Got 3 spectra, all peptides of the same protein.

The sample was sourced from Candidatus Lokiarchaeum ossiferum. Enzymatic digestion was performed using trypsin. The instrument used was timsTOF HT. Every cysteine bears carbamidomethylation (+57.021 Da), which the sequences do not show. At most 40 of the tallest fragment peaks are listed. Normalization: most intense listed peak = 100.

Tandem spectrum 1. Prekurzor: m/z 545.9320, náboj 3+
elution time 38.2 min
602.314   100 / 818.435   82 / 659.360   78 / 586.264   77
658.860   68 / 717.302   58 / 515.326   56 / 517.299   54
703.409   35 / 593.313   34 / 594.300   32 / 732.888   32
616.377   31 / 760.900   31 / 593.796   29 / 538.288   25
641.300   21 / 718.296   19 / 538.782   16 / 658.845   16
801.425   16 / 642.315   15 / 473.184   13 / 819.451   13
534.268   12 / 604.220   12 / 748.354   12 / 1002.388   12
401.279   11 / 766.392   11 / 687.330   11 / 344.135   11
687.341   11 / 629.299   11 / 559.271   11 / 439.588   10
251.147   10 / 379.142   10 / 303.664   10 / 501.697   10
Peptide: LHYGDMTDSTNLIR
ID confidence: 0.99
Annotation:
602.314   100 (n/a) / 818.435   82 (y7) / 659.360   78 (n/a) / 586.264   77 (b5)
658.860   68 (n/a) / 717.302   58 (b6) / 515.326   56 (y4) / 517.299   54 (n/a)
703.409   35 (y6) / 593.313   34 (n/a) / 594.300   32 (n/a) / 732.888   32 (n/a)
616.377   31 (y5) / 760.900   31 (n/a) / 593.796   29 (n/a) / 538.288   25 (n/a)
641.300   21 (n/a) / 718.296   19 (n/a) / 538.782   16 (n/a) / 658.845   16 (n/a)
801.425   16 (n/a) / 642.315   15 (n/a) / 473.184   13 (n/a) / 819.451   13 (n/a)
534.268   12 (n/a) / 604.220   12 (n/a) / 748.354   12 (n/a) / 1002.388   12 (b9-H2O)
401.279   11 (y3) / 766.392   11 (n/a) / 687.330   11 (n/a) / 344.135   11 (n/a)
687.341   11 (n/a) / 629.299   11 (n/a) / 559.271   11 (n/a) / 439.588   10 (n/a)
251.147   10 (b2) / 379.142   10 (n/a) / 303.664   10 (n/a) / 501.697   10 (b9-H2O^2)

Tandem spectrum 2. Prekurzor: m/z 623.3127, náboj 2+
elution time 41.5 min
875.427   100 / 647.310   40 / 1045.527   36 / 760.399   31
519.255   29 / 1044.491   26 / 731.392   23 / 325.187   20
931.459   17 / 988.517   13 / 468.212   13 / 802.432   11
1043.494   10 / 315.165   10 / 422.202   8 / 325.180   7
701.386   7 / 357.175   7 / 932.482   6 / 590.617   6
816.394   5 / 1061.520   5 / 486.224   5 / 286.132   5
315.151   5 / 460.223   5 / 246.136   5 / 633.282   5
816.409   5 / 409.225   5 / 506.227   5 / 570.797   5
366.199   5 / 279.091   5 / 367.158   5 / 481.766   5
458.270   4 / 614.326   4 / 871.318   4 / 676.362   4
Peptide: EAGIDLQWEGK
ID confidence: 0.99
Annotation:
875.427   100 (y7) / 647.310   40 (y5) / 1045.527   36 (y9) / 760.399   31 (y6)
519.255   29 (y4) / 1044.491   26 (n/a) / 731.392   23 (n/a) / 325.187   20 (n/a)
931.459   17 (n/a) / 988.517   13 (y8) / 468.212   13 (b5-H2O) / 802.432   11 (n/a)
1043.494   10 (n/a) / 315.165   10 (y3-H2O) / 422.202   8 (n/a) / 325.180   7 (n/a)
701.386   7 (n/a) / 357.175   7 (internal DLQ) / 932.482   6 (n/a) / 590.617   6 (n/a)
816.394   5 (n/a) / 1061.520   5 (n/a) / 486.224   5 (b5) / 286.132   5 (n/a)
315.151   5 (y5-H2O^2) / 460.223   5 (n/a) / 246.136   5 (n/a) / 633.282   5 (n/a)
816.409   5 (n/a) / 409.225   5 (n/a) / 506.227   5 (n/a) / 570.797   5 (n/a)
366.199   5 (n/a) / 279.091   5 (n/a) / 367.158   5 (n/a) / 481.766   5 (n/a)
458.270   4 (n/a) / 614.326   4 (n/a) / 871.318   4 (n/a) / 676.362   4 (n/a)

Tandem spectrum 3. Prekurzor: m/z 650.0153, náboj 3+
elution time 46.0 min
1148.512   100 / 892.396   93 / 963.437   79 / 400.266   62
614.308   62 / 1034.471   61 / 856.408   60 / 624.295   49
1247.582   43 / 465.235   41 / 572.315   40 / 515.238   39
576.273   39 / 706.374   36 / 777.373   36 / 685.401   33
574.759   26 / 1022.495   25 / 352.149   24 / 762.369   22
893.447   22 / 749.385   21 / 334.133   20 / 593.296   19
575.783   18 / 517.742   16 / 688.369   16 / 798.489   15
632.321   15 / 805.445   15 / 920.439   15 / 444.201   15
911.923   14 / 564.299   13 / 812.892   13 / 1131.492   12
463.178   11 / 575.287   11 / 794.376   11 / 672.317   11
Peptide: YFRPTEVEQLLGDPRK
ID confidence: 0.99
Annotation:
1148.512   100 (n/a) / 892.396   93 (n/a) / 963.437   79 (n/a) / 400.266   62 (y3)
614.308   62 (n/a) / 1034.471   61 (n/a) / 856.408   60 (n/a) / 624.295   49 (n/a)
1247.582   43 (n/a) / 465.235   41 (n/a) / 572.315   40 (y5) / 515.238   39 (n/a)
576.273   39 (n/a) / 706.374   36 (n/a) / 777.373   36 (n/a) / 685.401   33 (y6)
574.759   26 (n/a) / 1022.495   25 (b8) / 352.149   24 (n/a) / 762.369   22 (n/a)
893.447   22 (b7) / 749.385   21 (n/a) / 334.133   20 (n/a) / 593.296   19 (n/a)
575.783   18 (b9^2) / 517.742   16 (n/a) / 688.369   16 (n/a) / 798.489   15 (y7)
632.321   15 (b10^2) / 805.445   15 (n/a) / 920.439   15 (n/a) / 444.201   15 (n/a)
911.923   14 (n/a) / 564.299   13 (b4) / 812.892   13 (n/a) / 1131.492   12 (n/a)
463.178   11 (n/a) / 575.287   11 (n/a) / 794.376   11 (b6) / 672.317   11 (n/a)

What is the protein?
GDP-mannose 4,6-dehydratase (gmd, A0ABY6HZN3).

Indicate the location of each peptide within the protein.
LHYGDMTDSTNLIR (63-76), EAGIDLQWEGK (272-282), YFRPTEVEQLLGDPRK (304-319).

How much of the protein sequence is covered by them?
The peptides include 41 of the 354 residues of the protein (12%).